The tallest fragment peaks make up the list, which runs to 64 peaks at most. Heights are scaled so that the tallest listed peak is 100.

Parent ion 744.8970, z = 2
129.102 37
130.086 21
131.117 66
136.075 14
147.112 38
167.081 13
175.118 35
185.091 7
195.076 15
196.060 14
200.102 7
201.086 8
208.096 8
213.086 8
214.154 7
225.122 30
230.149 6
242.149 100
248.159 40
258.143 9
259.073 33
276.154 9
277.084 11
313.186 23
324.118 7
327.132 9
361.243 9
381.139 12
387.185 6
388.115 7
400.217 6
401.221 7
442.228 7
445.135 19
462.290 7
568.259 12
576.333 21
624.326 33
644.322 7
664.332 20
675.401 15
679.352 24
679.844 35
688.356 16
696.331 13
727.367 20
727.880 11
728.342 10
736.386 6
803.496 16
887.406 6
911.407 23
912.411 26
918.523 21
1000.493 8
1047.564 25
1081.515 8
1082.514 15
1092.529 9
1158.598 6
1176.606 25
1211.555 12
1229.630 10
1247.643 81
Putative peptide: LQAEEDKVNTLTK
ID confidence: 99%
Alternatives: n/a
Mods: none
Mass error: -2.5 ppm
Explained intensity: 57%
Bonds covered: 12 of 12
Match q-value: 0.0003
Measured neutral mass: 1487.779 Da
Specificity: one end was not made by the enzyme
Assigned peaks: {"242.149": "b(2)+", "1247.643": "y(11)+", "248.159": "y(2)+", "147.112": "y(1)+", "129.102": "y(1)-H2O+", "679.844": "y(12)-NH3++", "624.326": "y(11)++", "225.122": "b(2)-NH3+", "1176.606": "y(10)+", "1047.564": "y(9)+", "679.352": "y(12)-H2O++", "313.186": "b(3)+", "918.523": "y(8)+", "130.086": "y(1)-NH3+", "576.333": "y(5)+", "803.496": "y(7)+", "688.356": "y(12)++", "675.401": "y(6)+", "1229.630": "y(11)-H2O+", "361.243": "y(3)+", "201.086": "internal AE", "462.290": "y(4)+", "214.154": "a(2)+", "442.228": "b(4)+", "200.102": "internal QA", "1158.598": "y(10)-H2O+", "230.149": "y(2)-H2O+", "736.386": "precursor-NH3++"}

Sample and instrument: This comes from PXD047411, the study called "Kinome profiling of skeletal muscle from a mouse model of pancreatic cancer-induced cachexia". Derived from Mus musculus. Sample details: strain: C57BL/6J; material: quadriceps muscle; extract: multiplexed kinase inhibitor bead enrichment. Protease: trypsin. The instrument was Q Exactive HF, and the fragmentation method was HCD.